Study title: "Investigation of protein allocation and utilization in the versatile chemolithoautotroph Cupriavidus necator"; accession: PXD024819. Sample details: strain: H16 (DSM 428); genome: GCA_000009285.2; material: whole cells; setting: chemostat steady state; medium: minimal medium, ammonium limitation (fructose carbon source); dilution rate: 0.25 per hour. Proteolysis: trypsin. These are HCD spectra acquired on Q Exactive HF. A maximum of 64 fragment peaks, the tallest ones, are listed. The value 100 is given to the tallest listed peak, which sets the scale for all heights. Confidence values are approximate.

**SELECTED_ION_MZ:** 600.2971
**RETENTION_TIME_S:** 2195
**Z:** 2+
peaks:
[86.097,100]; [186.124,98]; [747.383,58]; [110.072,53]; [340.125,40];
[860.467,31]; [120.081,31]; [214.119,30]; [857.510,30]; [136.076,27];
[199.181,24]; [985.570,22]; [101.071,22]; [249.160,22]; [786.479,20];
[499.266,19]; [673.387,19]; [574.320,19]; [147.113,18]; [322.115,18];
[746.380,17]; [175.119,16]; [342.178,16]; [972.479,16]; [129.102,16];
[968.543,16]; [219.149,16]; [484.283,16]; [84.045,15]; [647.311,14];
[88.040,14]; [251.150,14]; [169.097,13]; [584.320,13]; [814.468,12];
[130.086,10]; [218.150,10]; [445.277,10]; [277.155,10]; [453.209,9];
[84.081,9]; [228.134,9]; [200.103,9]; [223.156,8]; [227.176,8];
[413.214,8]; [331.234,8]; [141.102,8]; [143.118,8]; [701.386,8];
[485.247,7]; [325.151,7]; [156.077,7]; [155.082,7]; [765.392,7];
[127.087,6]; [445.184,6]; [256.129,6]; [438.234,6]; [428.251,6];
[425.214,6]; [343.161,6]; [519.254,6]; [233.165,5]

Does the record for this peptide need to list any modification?
Negative.

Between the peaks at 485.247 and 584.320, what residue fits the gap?
Between the peaks lies a gap of 99.073, matching valine (V), for which the residue mass is 99.068.

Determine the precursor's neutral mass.
1198.580 Da, i.e. (m/z − 1.00728) × 2.

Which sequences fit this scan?
- SDHLYVYFR (confidence 0.99)

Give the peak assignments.
- 86.097: immonium L/I
- 88.040: immonium D
- 110.072: immonium H
- 120.081: immonium F
- 136.076: immonium Y
- 175.119: y1
- 322.115: b3-H2O
- 340.125: b3
- 425.214: a4
- 453.209: b4
- 485.247: y3
- 499.266: y7^2+
- 584.320: y4
- 747.383: y5
- 860.467: y6
Apparently also in the isolation window: NVQALVENLAK, charge 2, m/z 599.84; its peaks: y1 147.113, b2 214.119, y2 218.150, y3 331.234, b3 342.178, b4 413.214, y4 445.277, y5 574.320, y6 673.387, y8 857.510, y9 985.570